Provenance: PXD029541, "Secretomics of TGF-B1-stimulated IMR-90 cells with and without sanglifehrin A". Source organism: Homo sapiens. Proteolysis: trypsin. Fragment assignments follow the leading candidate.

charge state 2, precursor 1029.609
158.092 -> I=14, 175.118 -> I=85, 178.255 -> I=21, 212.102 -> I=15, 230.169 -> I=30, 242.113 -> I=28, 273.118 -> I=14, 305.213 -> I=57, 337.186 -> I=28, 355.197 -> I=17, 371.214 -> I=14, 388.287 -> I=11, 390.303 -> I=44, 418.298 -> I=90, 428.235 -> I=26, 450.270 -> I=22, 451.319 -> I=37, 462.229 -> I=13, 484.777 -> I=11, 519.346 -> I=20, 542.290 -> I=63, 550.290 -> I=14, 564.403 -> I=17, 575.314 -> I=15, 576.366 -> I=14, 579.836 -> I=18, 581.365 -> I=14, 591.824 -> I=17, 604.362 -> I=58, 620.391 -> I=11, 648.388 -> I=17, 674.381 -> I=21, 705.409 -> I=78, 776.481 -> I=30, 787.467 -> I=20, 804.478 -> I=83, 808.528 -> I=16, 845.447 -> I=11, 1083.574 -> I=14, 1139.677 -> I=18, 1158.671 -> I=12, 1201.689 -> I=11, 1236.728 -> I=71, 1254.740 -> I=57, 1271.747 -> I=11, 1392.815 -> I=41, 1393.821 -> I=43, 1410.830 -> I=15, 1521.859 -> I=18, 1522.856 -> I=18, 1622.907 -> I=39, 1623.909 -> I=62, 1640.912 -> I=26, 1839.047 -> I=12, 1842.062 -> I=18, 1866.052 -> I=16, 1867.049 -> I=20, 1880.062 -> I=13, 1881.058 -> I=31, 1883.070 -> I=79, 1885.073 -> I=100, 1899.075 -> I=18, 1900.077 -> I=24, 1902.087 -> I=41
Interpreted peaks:
- y1 +R, 175.118
- y4 +TAD, 462.229
- y5 +L, 575.314
- y6 +V, 674.381
- y7 +I, 787.467
- y11, 1254.740
- y13 +GV, 1410.830
- y15 +TE, 1640.912
- b1 +[TMTpro]-I, 418.298
- b2 +T, 519.346
- b3 +E, 648.388
- b4 +G, 705.409
- b5 +V, 804.478
- b8 +P[Oxidation]QL, 1158.671
- b9 +L, 1271.747
- y1-17, 158.092
- y2-17, 273.118
- y11-18, 1236.728
- y13-18, 1392.815
- y14-18, 1521.859
- y14-17, 1522.856
- y15-18, 1622.907
- a1, 390.303
- a3, 620.391
- a5, 776.481
- int. P[Oxidation]Q, 242.113
- int. P[Oxidation]QL, 355.197
- int. P[Oxidation]QLLI, 581.365
- tag ion, 305.213
- y13-18 M+1, 1393.821
- y15-18 M+1, 1623.909
Top candidate: [TMTpro]-ITEGVP[Oxidation]QLLIVLTADR
How sure: likely, 70%